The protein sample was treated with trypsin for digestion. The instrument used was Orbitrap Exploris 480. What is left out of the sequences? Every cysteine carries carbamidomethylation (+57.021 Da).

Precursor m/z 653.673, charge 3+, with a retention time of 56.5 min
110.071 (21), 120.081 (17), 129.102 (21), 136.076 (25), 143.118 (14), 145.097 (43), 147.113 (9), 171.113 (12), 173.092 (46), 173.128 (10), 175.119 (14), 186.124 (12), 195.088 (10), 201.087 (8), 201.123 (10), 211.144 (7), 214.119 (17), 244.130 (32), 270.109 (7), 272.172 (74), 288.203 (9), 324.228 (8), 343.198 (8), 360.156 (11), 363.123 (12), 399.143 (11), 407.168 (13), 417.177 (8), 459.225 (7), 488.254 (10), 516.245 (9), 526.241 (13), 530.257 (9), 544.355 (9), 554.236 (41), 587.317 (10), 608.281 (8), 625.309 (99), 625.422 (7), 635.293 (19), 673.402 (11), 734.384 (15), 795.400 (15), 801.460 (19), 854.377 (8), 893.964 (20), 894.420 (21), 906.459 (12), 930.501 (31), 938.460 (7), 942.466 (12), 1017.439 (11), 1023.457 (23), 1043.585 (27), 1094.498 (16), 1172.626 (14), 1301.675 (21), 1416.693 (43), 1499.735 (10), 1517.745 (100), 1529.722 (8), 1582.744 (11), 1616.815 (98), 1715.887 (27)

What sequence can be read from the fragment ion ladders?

Precursor (3+) at m/z 653.673: neutral mass 1957.997 Da.

y ladder as read from the C-terminus, with water plus a proton (19.018) as the base:
y1 147.113: +128.095 = K
y(n) 544.355: +397.242 = residues left unassigned
y(n) 673.402: +129.047 = E
y(n) 801.460: +128.058 = Q
y(n) 930.501: +129.041 = E
y(n) 1043.585: +113.084 = L/I
y(n) 1172.626: +129.041 = E
y(n) 1301.675: +129.049 = E
y(n) 1416.693: +115.018 = D
y(n) 1517.745: +101.052 = T
y(n) 1616.815: +99.070 = V
y(n) 1715.887: +99.072 = V
From: last y ion; to: whole peptide (MH+); difference: 243.12 = a gap that may be D + K, or G + W, or R + S (this step gives no order)

Reading the b ions from the N-terminus, with a proton (1.007) as the start:
b2 173.092: +172.085 = a gap that may be A + T (this step gives no order)
b3 244.130: +71.038 = A
b4 343.198: +99.068 = V

These steps get as far as <gap 172.085>AVVTDEELEQE<gap 397.242>K, leaving the gaps open. Leu and Ile weigh the same, so both are written L.

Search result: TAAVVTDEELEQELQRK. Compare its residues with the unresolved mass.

172.085: TA, 172.085 by calculation
397.242: LQR, 397.244 by calculation
Whole peptide: calculated 1957.996 Da, measured 1957.997.

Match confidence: 99%
Peak identities: 129.10 = y1-H2O, 143.12 = int AV-CO, 145.10 = a2, 147.11 = y1, 171.11 = int AV, 173.09 = b2, 173.13 = int VT-CO, 201.12 = int VT, 244.13 = b3, 343.20 = b4, 544.36 = y4, 673.40 = y5, 801.46 = y6, 893.96 = y15++, 930.50 = y7, 1043.59 = y8, 1172.63 = y9, 1301.68 = y10, 1416.69 = y11, 1499.74 = y12-H2O, 1517.75 = y12, 1616.82 = y13, 1715.89 = y14